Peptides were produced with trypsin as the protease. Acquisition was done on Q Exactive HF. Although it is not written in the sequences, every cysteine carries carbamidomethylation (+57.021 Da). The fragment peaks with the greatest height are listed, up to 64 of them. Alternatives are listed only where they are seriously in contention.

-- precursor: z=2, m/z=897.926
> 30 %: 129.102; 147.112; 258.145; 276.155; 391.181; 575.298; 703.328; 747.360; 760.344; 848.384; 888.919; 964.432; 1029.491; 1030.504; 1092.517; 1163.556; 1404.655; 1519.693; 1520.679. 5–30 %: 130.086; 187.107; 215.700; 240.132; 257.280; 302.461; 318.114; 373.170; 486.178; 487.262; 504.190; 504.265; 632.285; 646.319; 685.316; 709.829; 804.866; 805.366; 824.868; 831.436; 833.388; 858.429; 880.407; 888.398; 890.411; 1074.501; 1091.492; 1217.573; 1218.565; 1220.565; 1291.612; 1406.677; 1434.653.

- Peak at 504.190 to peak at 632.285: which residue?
  The spacing of 128.095 matches lysine (K), whose residue mass is 128.095.

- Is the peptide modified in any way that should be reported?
  The answer is no.

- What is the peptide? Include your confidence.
  1. VSDSDKAKMEEAIDEK, probability 0.99

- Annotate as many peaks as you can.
  147.112: y1 | 276.155: y2 | 391.181: y3 | 504.265: y4 | 575.298: y5 | 833.388: y7 | 964.432: y8 | 1092.517: y9 | 1163.556: y10 | 646.319: y11++ | 1406.677: y12 | 747.360: y13++ | 804.866: y14++ | 848.384: y15++ | 187.107: b2 | 504.190: b5 | 632.285: b6 | 703.328: b7 | 1091.492: b10 | 1220.565: b11 | 1404.655: b13 | 1519.693: b14 | 760.344: b14++ | 824.868: b15++ | 129.102: y1-H2O | 130.086: y1-NH3 | 258.145: y2-H2O | 373.170: y3-H2O | 1074.501: y9-H2O | 486.178: b5-H2O | 685.316: b7-H2O | 888.919: parent-H2O++ | 805.366: y14++ 13C

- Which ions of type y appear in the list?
  y1, y2, y3, y4, y5, y7, y8, y9, y10, y11, y12, y13, y14 and y15.

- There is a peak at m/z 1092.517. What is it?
  The peak at m/z 1092.517 is assigned to y9, which represents the last 9 residues (KMEEAIDEK), charge 1+.